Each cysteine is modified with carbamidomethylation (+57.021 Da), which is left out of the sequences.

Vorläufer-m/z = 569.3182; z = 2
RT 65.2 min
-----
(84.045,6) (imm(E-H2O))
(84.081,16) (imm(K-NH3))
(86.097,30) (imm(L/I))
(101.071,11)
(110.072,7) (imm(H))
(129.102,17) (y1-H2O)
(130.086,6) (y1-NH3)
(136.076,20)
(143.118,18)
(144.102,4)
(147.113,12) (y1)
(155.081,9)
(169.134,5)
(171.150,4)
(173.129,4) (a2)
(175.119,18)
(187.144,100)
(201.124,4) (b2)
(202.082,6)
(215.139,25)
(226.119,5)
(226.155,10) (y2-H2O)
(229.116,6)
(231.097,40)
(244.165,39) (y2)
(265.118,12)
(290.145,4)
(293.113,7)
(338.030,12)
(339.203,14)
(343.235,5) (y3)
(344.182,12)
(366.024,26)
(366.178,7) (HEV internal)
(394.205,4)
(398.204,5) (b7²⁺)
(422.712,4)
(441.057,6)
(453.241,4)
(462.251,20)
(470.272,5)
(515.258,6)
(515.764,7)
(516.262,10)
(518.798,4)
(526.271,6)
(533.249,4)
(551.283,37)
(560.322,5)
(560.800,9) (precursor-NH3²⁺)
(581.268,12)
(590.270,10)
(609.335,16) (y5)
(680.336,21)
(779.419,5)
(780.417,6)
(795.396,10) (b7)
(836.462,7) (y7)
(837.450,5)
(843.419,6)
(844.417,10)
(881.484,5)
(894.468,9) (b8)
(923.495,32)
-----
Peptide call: SLTNIHEVPK
Probability: 99%
Mods: none
Precursor error: +2.5 ppm
Matched intensity: 27%
Cleavages seen: 6 of 9
Neutral mass: 1136.622 Da
Residues whose order the peaks leave open: S1-L2, N4-I5, H6-E7

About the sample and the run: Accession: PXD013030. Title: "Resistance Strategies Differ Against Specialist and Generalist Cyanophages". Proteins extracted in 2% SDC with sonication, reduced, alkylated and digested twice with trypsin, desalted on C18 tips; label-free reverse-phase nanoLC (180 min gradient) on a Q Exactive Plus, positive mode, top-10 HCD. Experimental condition: organism: Synechococcus; treatment: cyanophage infection. The protease here was trypsin. These are HCD spectra.